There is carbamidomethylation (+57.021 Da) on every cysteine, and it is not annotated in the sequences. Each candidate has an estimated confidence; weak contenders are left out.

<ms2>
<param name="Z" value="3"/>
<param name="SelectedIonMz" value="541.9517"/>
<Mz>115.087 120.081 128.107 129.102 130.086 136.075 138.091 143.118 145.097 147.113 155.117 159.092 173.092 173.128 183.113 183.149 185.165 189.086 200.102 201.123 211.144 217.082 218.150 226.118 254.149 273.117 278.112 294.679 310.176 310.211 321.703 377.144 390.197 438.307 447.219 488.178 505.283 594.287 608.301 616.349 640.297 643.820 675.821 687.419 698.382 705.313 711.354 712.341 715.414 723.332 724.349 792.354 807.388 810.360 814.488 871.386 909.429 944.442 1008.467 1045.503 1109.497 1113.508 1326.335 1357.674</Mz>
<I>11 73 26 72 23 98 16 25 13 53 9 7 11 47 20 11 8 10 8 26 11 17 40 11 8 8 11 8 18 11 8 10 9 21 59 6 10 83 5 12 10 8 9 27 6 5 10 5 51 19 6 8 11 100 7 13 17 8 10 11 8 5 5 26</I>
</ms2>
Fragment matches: 120.08 = immonium F, 129.10 = y1-H2O, 130.09 = y1-NH3, 136.08 = immonium Y, 147.11 = y1, 183.15 = PI-CO internal, 189.09 = SE-CO internal, 201.12 = y2-NH3, 211.14 = PI internal, 217.08 = SE internal, 218.15 = y2, 278.11 = b2, 310.21 = PIV internal, 377.14 = FGGD internal, 390.20 = y4, 438.31 = KPIV internal, 447.22 = y5, 594.29 = y6, 616.35 = b5, 687.42 = a6, 698.38 = b6-NH3, 705.31 = y7-H2O, 715.41 = b6, 723.33 = y7, 792.35 = y8-H2O, 810.36 = y8, 814.49 = b7, 909.43 = y9
Best match: YNKPIVVSEFGGDAK
Probability correct: 0.99
PTMs: none
Elemental formula: C74H114N18O23
Calculated monoisotopic mass: 1622.8304 Da
Source protein: Beta-glucuronidase (SAMN05444388_11274, A0A1M5TX43)
Location: 497-511

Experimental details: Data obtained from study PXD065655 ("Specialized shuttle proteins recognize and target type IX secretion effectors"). Sample: Flavobacterium johnsoniae. Sample conditions: strain: CJ1827 (streptomycin-resistant derivative of ATCC 17061); material: cell lysate; medium: Casitone Yeast Extract (CYE); extract: anti-GFP co-immunoprecipitation after DSSO cross-linking. Proteins were cut into peptides with trypsin. Instrument: Q Exactive Plus. The peak lists were processed by MaxQuant, which moves fragments of known charge to their 1+ m/z.